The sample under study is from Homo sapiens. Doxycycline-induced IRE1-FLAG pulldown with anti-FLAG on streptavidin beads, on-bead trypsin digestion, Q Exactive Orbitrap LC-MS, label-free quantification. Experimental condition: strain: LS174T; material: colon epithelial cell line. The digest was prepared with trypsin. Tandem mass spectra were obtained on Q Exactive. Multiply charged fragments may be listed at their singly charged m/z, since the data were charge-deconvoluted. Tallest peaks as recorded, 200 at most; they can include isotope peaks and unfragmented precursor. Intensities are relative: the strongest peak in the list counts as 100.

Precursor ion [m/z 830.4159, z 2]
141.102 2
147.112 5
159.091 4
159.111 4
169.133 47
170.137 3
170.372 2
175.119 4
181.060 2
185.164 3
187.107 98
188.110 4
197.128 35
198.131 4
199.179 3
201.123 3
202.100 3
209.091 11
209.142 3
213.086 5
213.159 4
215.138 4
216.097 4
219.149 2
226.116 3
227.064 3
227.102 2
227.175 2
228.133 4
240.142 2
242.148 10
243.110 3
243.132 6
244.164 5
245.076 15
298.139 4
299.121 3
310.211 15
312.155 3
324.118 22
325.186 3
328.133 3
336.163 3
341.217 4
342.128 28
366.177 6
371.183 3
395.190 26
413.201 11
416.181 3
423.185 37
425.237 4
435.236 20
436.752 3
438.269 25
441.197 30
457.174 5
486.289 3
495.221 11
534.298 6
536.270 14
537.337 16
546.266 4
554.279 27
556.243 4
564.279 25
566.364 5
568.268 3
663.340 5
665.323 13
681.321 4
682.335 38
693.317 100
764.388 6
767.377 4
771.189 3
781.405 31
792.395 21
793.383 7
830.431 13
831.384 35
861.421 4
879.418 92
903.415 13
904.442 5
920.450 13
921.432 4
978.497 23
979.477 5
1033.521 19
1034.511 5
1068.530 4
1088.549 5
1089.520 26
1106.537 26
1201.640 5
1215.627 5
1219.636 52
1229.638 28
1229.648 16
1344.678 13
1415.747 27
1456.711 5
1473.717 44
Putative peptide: EDPVLQVPTHVEEPA
P(correct): 99%
Modified residues: none
Intensity explained: 72%
Bonds covered: 10 of 14
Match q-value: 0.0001
Observed mass: 1658.817 Da
Peptide ends: one end was not made by the enzyme
Peak labels:
ion	m/z
int. PV-CO	169.133
int. PV-CO isotope	170.137
int. VL-CO	185.164
y2	187.107
y2 isotope	188.110
int. PV	197.128
int. PV isotope	198.131
int. EP-H2O	209.091
int. DP	213.086
int. VL	213.159
b2-H2O	227.064
int. EP	227.102
int. QV	228.133
int. LQ	242.148
b2	245.076
y3-H2O	298.139
int. PVL	310.211
int. DPV	312.155
b3-H2O	324.118
int. QVP	325.186
int. PTH	336.163
int. VLQ	341.217
b3	342.128
int. HVE	366.177
a4	413.201
b4-H2O	423.185
int. DPVL	425.237
int. VPTH	435.236
int. PVLQ	438.269
b4	441.197
int. HVEE	495.221
b5-H2O	536.270
int. PVLQV	537.337
b5	554.279
int. PTHVE	564.279
y6	681.321
b6	682.335
int. PTHVEE	693.317
b7-NH3	764.388
b7	781.405
y8	879.418
y10-NH3	1089.520
y10	1106.537
b11	1215.627
y11	1219.636
b12	1344.678
y13	1415.747
b13	1473.717